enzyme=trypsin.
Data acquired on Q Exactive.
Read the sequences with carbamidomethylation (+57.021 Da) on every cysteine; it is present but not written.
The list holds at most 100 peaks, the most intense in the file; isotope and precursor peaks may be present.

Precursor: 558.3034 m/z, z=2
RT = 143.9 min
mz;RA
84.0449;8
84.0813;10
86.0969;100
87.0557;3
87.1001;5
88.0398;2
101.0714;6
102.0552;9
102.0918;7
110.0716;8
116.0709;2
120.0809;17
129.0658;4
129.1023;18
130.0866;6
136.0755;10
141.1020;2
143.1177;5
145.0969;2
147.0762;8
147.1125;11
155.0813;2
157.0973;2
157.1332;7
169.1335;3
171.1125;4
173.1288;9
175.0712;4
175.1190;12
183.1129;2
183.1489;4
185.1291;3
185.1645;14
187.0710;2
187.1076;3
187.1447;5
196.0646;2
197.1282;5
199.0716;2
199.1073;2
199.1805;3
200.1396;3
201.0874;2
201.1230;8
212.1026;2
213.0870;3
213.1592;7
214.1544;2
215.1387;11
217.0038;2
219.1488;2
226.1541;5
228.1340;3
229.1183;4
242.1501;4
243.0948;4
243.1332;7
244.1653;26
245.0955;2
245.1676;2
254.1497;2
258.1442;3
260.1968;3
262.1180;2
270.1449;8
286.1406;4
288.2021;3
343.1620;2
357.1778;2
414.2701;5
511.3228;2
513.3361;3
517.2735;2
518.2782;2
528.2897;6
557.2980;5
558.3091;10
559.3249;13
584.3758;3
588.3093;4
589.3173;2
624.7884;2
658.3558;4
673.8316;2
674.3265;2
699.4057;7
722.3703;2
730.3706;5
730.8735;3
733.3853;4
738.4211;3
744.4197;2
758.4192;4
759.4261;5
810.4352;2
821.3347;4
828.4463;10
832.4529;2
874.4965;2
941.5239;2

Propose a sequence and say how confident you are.
SSLEDAVGLPK [0.99]

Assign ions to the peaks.
m/z 147.1125: y1
m/z 244.1653: y2
m/z 414.2701: y4
m/z 513.3361: y5
m/z 584.3758: y6
m/z 699.4057: y7
m/z 828.4463: y8
m/z 941.5239: y9
m/z 175.0712: b2
m/z 129.1023: y1-H2O
m/z 130.0866: y1-NH3
m/z 226.1541: y2-H2O
m/z 810.4352: y8-H2O
m/z 270.1449: b3-H2O
m/z 147.0762: a2
m/z 228.1340: internal-AVG
m/z 286.1406: internal-DAV
m/z 343.1620: internal-DAVG
m/z 84.0449: imm E-H2O
m/z 84.0813: imm K-NH3
m/z 86.0969: imm L/I
m/z 88.0398: imm D
m/z 102.0552: imm E
m/z 87.1001: imm L/I iso1
m/z 245.1676: y2 iso1

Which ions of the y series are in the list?
y1, y2, y4, y5, y6, y7, y8 and y9.

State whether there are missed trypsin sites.
There are none.

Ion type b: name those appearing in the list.
b2.

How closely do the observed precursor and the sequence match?
The calculated m/z is 558.3008, so the error is +4.7 ppm.